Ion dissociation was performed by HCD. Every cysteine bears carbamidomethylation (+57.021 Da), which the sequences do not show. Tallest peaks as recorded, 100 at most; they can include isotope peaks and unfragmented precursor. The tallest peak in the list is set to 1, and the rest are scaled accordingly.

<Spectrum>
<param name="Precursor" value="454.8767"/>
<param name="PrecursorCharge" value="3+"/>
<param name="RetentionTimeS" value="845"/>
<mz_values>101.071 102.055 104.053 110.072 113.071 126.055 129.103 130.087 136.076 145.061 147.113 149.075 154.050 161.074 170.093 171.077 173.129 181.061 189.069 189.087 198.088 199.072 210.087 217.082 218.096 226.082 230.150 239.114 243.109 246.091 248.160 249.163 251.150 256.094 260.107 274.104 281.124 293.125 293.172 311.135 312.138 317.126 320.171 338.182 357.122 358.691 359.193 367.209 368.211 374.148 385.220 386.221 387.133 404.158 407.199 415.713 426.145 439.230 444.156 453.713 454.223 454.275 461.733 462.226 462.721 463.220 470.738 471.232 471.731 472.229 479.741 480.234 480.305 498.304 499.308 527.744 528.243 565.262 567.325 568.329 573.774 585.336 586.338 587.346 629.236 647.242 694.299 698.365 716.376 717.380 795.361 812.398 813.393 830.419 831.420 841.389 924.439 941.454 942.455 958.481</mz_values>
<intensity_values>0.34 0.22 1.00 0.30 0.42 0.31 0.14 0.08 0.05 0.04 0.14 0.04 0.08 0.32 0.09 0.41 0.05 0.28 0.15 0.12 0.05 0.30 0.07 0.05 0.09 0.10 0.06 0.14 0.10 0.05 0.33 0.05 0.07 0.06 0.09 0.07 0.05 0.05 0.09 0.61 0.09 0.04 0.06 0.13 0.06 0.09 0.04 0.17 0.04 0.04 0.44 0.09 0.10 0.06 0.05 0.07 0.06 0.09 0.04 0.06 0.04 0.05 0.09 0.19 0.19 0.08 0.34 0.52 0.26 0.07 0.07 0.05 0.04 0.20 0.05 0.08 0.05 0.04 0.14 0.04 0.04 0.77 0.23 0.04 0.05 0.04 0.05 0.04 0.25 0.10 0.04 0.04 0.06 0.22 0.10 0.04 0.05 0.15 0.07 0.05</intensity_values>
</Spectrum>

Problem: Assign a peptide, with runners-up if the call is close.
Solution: {"ESGMQNMSIHTK": "99%"}

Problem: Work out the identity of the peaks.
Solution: 101.071 imm Q, 102.055 a1, 104.053 imm M, 110.072 imm H, 129.103 y1-H2O, 130.087 y1-NH3, 145.061 internal SG, 147.113 y1, 161.074 internal GM-CO, 189.069 internal GM, 189.087 a2, 199.072 b2-H2O, 217.082 b2, 218.096 internal NM-CO, 230.150 y2-H2O, 239.114 internal HT, 243.109 internal QN, 246.091 internal NM, 248.160 y2, 249.163 y2 iso1, 251.150 internal IH, 256.094 b3-H2O, 260.107 internal MQ, 274.104 b3, 293.172 y5++, 317.126 internal GMQ, 320.171 internal SIH-H2O, 338.182 internal SIH, 358.691 y6++, 359.193 y6++ iso1, 367.209 y3-H2O, 368.211 y3-H2O iso1, 374.148 internal MQN, 385.220 y3, 386.221 y3 iso1, 387.133 b4-H2O, 404.158 internal SGMQ, 407.199 y7-NH3++, 415.713 y7++, 439.230 internal SIHT, 470.738 y8-H2O++, 471.232 y8-NH3++, 471.731 y8-NH3++ iso1, 472.229 y8-NH3++ iso2, 479.741 y8++, 498.304 y4, 499.308 y4 iso1, 565.262 y10-NH3++, 567.325 y5-H2O, 568.329 y5-H2O iso1, 573.774 y10++, 585.336 y5, 586.338 y5 iso1, 587.346 y5 iso2, 629.236 b6-H2O, 647.242 b6, 698.365 y6-H2O, 716.376 y6, 717.380 y6 iso1, 813.393 y7-NH3, 830.419 y7, 831.420 y7 iso1, 941.454 y8-NH3, 942.455 y8-NH3 iso1, 958.481 y8

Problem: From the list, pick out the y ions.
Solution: y1, y2, y3, y4, y5, y6, y7, y8 and y10.